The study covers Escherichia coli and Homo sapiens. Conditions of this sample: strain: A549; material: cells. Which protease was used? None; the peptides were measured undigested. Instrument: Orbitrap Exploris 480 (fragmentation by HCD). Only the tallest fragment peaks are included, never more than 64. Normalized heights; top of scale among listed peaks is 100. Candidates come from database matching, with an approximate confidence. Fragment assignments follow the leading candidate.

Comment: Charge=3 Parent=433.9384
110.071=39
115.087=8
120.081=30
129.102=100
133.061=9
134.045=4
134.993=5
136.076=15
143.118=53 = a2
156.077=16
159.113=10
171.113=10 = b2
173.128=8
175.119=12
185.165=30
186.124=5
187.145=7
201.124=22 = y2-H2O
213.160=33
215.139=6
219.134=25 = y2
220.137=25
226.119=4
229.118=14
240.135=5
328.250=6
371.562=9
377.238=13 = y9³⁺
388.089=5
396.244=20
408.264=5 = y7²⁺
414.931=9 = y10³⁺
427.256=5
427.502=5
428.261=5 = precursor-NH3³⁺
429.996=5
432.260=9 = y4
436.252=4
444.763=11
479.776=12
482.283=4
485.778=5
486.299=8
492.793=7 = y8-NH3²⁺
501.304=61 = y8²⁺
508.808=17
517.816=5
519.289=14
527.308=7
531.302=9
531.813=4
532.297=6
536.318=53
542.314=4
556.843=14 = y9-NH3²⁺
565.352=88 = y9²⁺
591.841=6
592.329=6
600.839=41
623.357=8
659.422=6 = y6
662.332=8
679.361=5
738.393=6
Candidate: GLKWRKVGRSL (prob. 99%)
Modified residues: none
Chemical formula: C59H102N20O13
Backbone bonds with an ion: 7 of 10
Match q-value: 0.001
Protein: Tumor necrosis factor receptor type 1-associated DEATH domain protein (TRADD, Q15628)
Position in protein: 227-237
Organism: Homo sapiens
Measured neutral mass: 1298.793 Da